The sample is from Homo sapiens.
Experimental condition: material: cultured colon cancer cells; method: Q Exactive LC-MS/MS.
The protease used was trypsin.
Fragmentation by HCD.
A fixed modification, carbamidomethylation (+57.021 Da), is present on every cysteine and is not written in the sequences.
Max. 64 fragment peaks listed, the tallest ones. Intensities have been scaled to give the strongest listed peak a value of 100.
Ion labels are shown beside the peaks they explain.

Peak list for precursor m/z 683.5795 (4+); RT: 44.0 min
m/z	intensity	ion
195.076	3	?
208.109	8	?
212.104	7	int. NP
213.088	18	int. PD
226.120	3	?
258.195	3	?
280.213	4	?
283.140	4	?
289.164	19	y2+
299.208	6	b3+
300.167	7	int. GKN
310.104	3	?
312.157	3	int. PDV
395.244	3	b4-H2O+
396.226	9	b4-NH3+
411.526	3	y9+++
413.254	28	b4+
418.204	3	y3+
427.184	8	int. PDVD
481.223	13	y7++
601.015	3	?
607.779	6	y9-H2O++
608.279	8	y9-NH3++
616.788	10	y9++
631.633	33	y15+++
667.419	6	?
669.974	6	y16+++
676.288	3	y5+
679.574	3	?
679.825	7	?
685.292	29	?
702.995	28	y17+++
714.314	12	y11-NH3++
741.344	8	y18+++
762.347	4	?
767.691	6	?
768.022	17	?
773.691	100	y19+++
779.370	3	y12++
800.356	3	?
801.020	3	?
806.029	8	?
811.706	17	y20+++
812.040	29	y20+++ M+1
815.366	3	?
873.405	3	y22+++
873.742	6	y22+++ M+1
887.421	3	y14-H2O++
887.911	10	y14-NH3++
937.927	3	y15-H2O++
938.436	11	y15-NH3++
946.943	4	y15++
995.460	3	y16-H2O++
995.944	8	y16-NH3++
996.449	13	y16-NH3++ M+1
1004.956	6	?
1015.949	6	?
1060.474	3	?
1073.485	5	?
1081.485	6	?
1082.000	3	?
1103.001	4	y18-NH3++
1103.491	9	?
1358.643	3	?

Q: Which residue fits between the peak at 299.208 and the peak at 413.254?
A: That is a gap of 114.046, so it matches asparagine (N) (residue mass 114.043).

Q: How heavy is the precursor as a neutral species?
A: Take the m/z, subtract 1.00728, multiply what remains by 4, and you get 2730.289 Da.

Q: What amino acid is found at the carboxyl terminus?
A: Arginine, R.

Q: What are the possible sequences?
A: LGKNPDVDTSFLPDRDREEEENR
Assignment confidence: 99%